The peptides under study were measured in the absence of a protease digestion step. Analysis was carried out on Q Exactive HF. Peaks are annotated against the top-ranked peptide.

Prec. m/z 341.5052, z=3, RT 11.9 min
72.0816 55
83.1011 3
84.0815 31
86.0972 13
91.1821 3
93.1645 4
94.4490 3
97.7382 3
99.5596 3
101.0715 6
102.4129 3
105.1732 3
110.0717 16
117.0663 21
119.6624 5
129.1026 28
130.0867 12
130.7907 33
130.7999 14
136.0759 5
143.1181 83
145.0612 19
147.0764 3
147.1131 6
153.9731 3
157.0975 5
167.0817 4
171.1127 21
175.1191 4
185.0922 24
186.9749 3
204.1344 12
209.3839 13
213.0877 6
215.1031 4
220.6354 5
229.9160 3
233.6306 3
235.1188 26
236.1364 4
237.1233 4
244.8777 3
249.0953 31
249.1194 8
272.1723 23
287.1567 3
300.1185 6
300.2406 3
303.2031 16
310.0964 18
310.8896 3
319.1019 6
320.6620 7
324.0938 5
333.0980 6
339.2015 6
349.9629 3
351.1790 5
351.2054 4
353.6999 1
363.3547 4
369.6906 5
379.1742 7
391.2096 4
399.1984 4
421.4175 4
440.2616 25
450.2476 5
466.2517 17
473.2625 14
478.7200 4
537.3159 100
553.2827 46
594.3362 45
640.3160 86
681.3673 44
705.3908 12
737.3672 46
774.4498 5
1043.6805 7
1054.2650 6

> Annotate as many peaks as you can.
| m/z | ion |
|---|---|
| 640.3160 | y6 |
| 143.1181 | a2 |
| 72.0816 | immonium V |
| 553.2827 | y5 |
| 737.3672 | y7 |
| 272.1723 | y2 |
| 171.1127 | b2 |
| 466.2517 | y4 |
| 110.0717 | immonium H |
| 379.1742 | internal SGHP |
| 320.6620 | y6++ |
| 300.1185 | internal DPS |
| 175.1191 | y1 |
| 233.6306 | y4++ |

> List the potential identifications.
AVDPSSGHPR (99%)